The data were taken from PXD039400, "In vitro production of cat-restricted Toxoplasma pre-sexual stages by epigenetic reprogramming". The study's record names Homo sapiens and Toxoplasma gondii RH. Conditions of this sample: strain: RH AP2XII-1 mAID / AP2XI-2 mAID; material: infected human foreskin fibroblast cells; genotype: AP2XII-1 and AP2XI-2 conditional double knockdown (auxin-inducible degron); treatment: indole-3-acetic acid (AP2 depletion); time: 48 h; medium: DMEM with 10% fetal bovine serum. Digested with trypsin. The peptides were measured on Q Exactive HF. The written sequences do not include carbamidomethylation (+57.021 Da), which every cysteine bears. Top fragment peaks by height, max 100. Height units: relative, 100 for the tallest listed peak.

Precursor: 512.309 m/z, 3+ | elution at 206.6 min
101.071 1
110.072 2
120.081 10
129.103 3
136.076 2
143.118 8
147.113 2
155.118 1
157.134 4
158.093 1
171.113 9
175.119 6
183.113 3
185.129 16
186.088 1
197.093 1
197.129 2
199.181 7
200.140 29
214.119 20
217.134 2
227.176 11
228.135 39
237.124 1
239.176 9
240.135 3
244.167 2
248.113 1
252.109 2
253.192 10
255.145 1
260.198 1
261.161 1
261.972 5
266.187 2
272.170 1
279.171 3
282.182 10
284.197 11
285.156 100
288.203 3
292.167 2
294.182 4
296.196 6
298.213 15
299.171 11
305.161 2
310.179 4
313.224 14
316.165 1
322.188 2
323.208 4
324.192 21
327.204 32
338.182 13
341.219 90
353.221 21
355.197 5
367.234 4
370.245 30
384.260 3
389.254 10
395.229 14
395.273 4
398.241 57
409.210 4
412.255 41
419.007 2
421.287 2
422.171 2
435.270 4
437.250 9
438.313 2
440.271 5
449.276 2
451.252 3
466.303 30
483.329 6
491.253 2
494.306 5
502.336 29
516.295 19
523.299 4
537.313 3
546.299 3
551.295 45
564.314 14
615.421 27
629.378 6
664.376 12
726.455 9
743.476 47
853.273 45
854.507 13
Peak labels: 175.119 y1, 288.203 y2, 389.254 y3, 502.336 y4, 615.421 y5, 743.476 y6, 338.182 b3, 437.250 b4, 551.295 b5, 664.376 b6, 158.093 y1-17, 726.455 y6-17, 854.507 y7-17, 523.299 a5, 327.204 internal-LVN, 101.071 imm(Q), 110.072 imm(H)
Best candidate: SHLVNIQQLITLR, confident, 98%
Modifications: none
Monoisotopic mass: 1533.8991 Da
Matched intensity: 24%
Backbone bonds with an ion: 10 of 12
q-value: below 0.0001
Protein match: HECT-type E3 ubiquitin transferase (BN1205_013600, A0A125YXD6)
Position in protein: 336-348
Stretches of unproven order: S1-L3